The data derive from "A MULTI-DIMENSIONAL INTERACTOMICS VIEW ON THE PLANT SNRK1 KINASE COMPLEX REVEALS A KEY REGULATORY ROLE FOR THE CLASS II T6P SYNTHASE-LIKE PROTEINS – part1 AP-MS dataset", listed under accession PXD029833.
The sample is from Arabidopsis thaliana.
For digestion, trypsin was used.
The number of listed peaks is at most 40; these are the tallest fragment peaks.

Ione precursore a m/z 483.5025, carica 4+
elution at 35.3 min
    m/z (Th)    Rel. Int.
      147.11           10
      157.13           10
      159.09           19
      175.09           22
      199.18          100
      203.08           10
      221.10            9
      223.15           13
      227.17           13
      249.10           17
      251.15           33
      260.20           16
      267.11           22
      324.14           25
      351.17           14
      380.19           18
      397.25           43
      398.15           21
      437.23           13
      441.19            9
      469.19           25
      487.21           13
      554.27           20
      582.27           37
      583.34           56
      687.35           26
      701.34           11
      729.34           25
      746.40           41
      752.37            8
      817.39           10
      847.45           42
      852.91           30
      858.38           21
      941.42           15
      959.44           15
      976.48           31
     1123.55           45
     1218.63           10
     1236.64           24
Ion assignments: y1+ (147.11); y2+ (260.20); y3+ (397.25); y4+ (583.34); y5+ (746.40); y6+ (847.45); y7+ (976.48); y8+ (1123.55); y9+ (1236.64); y10++ (687.35); y12++ (817.39); y13++ (852.91); b2+ (227.17); y9-H2O+ (1218.63); a2+ (199.18); int. AM-CO (175.09); int. AM (203.08); int. HL-CO (223.15); int. EH-H2O (249.10); int. HL (251.15); int. EH (267.11); int. WH (324.14); int. EHL (380.19); int. MEH (398.15); int. WHL (437.23); int. AMEH (469.19); int. YWH (487.21)
Best match: LIAMEHLFETYWHLK
Reliability: confident
Intensity explained: 77%; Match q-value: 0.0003; Order not fixed by the main ion series: M4-E5